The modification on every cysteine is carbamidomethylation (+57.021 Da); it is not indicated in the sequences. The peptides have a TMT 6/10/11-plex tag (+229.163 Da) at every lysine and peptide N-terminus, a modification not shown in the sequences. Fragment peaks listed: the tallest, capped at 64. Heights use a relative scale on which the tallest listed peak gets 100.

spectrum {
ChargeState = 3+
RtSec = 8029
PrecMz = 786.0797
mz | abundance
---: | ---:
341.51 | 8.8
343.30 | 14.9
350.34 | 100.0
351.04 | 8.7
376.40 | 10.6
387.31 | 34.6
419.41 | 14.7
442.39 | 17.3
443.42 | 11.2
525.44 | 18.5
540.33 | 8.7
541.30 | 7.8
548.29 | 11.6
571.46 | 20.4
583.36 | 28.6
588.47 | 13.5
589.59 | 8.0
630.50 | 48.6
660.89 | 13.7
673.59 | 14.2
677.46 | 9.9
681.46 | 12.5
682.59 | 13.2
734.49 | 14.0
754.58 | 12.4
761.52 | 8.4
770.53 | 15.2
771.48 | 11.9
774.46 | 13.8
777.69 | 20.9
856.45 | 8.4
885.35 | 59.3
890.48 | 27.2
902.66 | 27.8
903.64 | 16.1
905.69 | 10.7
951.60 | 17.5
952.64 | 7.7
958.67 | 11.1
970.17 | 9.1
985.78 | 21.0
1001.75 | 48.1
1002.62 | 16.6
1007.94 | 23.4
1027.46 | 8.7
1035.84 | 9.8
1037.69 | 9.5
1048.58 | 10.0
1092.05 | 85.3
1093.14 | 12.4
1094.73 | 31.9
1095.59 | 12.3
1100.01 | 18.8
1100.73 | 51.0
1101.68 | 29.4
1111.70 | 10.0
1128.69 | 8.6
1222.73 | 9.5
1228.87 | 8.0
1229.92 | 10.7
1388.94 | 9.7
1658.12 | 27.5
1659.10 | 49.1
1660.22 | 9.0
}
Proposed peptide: LVEW(diox)IVVQCGPDVGRPDR
Reliability: strong
Elemental formula: C100[13C]4H167N28[15N]O31S; Calculated monoisotopic mass: 2355.2208 Da; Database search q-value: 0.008; Organism: Mus musculus; Order not fixed by the main ion series: W4-I5, G10-D12, V13-R15, P16-D17
Peak identities: b1 (343.30); y6(2+) (350.34); y3 (387.31); b2 (442.39); y4-18 (525.44); b3 (571.46); y5-17 (583.36); y6-18 (681.46); a4 (761.52); b5 (902.66); b5 13C (903.64); y9-17 (951.60); y9-17 13C (952.64); b15(2+) (985.78); b6 (1001.75); b6 13C (1002.62); y17(2+) (1007.94); b17(2+) (1092.05); b7 (1100.73); b7 13C (1101.68); y10 (1128.69); b8 (1228.87); b9 (1388.94)

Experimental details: Sample from Mus musculus. Sample details: strain: Diversity Outbred; material: heart; mixed in run: 10 mice of ages 6, 12 and 18 months, both sexes. Proteins were digested with trypsin. The spectra come from Orbitrap Fusion, and fragmentation was by CID. Fragment tolerance: 0.5 m/z.